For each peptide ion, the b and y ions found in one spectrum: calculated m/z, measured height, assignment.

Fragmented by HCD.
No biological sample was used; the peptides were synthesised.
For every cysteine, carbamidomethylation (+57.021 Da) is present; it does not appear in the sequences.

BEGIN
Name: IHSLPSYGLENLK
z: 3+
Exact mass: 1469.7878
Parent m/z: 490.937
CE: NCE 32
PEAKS
- [147.113,7] = y1
- [251.150,33] = b2
- [260.197,7] = y2
- [274.663,4] = b5++
- [308.687,5] = y5++
- [318.179,2] = b6++
- [337.198,1] = y6++
- [338.182,26] = b3
- [374.240,17] = y3
- [418.729,3] = y7++
- [428.222,1] = b8++
- [451.266,42] = b4
- [503.282,43] = y4
- [510.772,1] = y9++
- [616.366,19] = y5
- [635.351,24] = b6
- [673.388,100] = y6
- [798.414,1] = b7
- [836.451,16] = y7
- [855.436,7] = b8
- [923.483,6] = y8
END

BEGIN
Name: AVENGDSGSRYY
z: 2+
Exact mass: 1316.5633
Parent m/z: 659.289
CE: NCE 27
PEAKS
- [171.113,68] = b2
- [182.081,18] = y1
- [300.155,15] = b3
- [345.145,10] = y2
- [414.198,4] = b4
- [471.220,4] = b5
- [501.246,9] = y3
- [509.715,5] = y9++
- [574.236,9] = y10++
- [586.247,3] = b6
- [588.278,14] = y4
- [645.299,51] = y5
- [732.331,77] = y6
- [847.358,34] = y7
- [904.380,72] = y8
- [973.433,8] = b10
- [1018.422,100] = y9
- [1136.497,3] = b11
- [1147.465,85] = y10
END

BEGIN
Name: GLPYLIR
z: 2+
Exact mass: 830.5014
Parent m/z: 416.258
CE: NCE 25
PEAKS
- [171.113,5] = b2
- [175.119,2] = y1
- [288.203,2] = y2
- [331.205,100] = y5++
- [401.287,12] = y3
- [564.350,14] = y4
- [661.403,35] = y5
END

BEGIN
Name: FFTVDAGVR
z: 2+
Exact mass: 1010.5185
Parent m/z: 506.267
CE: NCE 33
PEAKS
- [175.119,7] = y1
- [259.140,1] = y5++
- [274.187,1] = y2
- [295.144,20] = b2
- [308.674,1] = y6++
- [331.209,4] = y3
- [359.198,1] = y7++
- [396.192,6] = b3
- [402.246,33] = y4
- [432.732,1] = y8++
- [517.273,35] = y5
- [616.341,25] = y6
- [717.389,100] = y7
- [837.414,1] = b8
- [864.457,13] = y8
END

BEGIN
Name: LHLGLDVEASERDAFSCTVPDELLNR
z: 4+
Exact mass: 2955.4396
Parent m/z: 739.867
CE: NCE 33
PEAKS
- [175.119,6] = y1
- [251.150,26] = b2
- [289.162,3] = y2
- [325.187,1] = b6++
- [364.234,12] = b3
- [374.721,1] = b7++
- [402.246,4] = y3
- [421.256,2] = b4
- [428.730,27] = y7++
- [439.243,2] = b8++
- [474.761,1] = b9++
- [478.264,1] = y8++
- [515.330,6] = y4
- [534.340,3] = b5
- [580.957,1] = b16+++
- [644.373,17] = y5
- [649.367,6] = b6
- [660.849,1] = b12++
- [718.362,6] = b13++
- [748.435,6] = b7
- [753.881,17] = b14++
- [759.400,11] = y6
- [827.415,16] = b15++
- [856.452,100] = y7
- [870.931,7] = b16++
- [877.478,5] = b8
- [896.936,3] = y15++
- [948.515,2] = b9
- [950.947,3] = b17++
- [955.521,3] = y8
- [961.457,2] = y16++
- [1001.470,4] = b18++
END